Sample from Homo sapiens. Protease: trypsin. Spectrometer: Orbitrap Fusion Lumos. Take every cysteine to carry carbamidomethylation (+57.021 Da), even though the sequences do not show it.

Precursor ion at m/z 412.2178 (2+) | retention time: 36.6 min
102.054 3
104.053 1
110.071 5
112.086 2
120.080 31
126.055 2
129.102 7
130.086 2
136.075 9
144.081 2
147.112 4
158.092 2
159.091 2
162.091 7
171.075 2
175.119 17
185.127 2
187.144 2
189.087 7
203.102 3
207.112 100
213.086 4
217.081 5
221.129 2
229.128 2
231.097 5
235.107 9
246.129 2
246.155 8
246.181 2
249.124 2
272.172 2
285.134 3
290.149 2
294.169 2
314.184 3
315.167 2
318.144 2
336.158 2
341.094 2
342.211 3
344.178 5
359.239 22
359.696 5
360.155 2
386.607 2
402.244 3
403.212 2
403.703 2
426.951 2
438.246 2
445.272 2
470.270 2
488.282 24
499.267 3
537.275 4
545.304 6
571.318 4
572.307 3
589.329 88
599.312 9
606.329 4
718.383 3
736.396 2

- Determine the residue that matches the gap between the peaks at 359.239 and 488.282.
  Observed difference: 129.043. Matching residue: glutamate (E). Residue mass: 129.043.

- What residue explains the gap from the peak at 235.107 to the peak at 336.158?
  The spacing comes out at 101.051. That corresponds to threonine (T), residue mass 101.048.

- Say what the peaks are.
  m/z 175.119: y1
m/z 246.155: y2
m/z 359.239: y3
m/z 488.282: y4
m/z 589.329: y5
m/z 736.396: y6
m/z 235.107: b2
m/z 336.158: b3
m/z 158.092: y1-NH3
m/z 229.128: y2-NH3
m/z 342.211: y3-NH3
m/z 470.270: y4-H2O
m/z 571.318: y5-H2O
m/z 572.307: y5-NH3
m/z 718.383: y6-H2O
m/z 359.696: y6-H2O^2
m/z 318.144: b3-H2O
m/z 207.112: a2
m/z 403.212: precursor-H2O^2
m/z 403.703: precursor-NH3^2
m/z 185.127: LA internal
m/z 203.102: TE-CO internal
m/z 213.086: TE-H2O internal
m/z 221.129: FT-CO internal
m/z 231.097: TE internal
m/z 249.124: FT internal
m/z 344.178: TEL internal
m/z 102.054: imm E
m/z 112.086: imm R-NH3
m/z 120.080: imm F

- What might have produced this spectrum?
  SFTELAR
Probability correct: 99%
Also possible: none

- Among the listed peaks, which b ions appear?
  b2 and b3.

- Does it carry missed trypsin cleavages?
  No missed sites.

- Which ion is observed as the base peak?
  m/z 207.112: a2, the first 2 residues (SF), charge 1+, minus CO.

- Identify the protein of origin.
  Beta,beta-carotene 15,15'-dioxygenase (BCO1, Q9HAY6), residues 496 to 502; number of other genes with the same peptide: 3.